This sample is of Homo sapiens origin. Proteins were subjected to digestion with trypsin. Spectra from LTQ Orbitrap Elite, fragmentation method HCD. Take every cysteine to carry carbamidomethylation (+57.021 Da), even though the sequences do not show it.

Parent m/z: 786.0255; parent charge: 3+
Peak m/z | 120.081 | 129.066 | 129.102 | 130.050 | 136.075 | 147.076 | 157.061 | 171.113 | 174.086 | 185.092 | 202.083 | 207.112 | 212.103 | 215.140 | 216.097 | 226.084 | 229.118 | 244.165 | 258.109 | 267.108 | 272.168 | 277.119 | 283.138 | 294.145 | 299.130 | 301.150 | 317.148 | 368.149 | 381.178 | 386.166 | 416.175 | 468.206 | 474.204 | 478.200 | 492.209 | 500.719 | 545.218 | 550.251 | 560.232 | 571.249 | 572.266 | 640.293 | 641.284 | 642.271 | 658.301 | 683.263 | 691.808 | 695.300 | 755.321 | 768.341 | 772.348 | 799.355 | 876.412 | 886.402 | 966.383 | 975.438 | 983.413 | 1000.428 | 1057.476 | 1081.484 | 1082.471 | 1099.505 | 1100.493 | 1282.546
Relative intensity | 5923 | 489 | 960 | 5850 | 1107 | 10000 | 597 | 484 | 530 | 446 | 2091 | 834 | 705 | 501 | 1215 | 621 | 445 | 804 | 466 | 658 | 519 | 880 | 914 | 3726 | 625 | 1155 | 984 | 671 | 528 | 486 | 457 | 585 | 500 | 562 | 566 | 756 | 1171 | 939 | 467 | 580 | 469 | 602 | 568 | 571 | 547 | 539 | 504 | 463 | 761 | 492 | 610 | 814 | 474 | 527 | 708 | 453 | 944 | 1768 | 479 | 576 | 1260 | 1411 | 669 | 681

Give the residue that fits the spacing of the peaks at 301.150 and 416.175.
Peak-to-peak difference 115.025; matches aspartate (D), residue mass 115.027.

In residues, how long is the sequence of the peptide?
It has 22 residues.

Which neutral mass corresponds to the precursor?
(m/z − 1.00728) × 3 = 2355.055 Da.

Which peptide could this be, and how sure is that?
NSVDELNNNVEAVSQTSSSSFQ (0.99)

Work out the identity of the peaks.
147.08 is y1, 120.08 is immonium F, 130.05 is y1-NH3, 294.15 is y2, 202.08 is b2, 1000.43 is b9, 1099.51 is b10, 1082.47 is b10-NH3, 216.10 is internal SQ, 545.22 is b5, 301.15 is b3, 983.41 is b9-NH3, 283.14 is b3-H2O, 277.12 is y2-NH3, 755.32 is b7-NH3, 1282.55 is b12-NH3, 772.35 is b7, 640.29 is b6-H2O, 468.21 is y4, 1081.48 is b10-H2O, 642.27 is y6, 641.28 is b6-NH3, 658.30 is b6, 174.09 is a2, 381.18 is y3, 886.40 is b8, 129.07 is y1-H2O, 171.11 is internal AV, 1057.48 is y10, 416.18 is b4, 229.12 is internal VE

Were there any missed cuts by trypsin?
None present.

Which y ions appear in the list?
y1, y2, y3, y4, y6 and y10.

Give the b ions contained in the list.
b2, b3, b4, b5, b6, b7, b8, b9 and b10.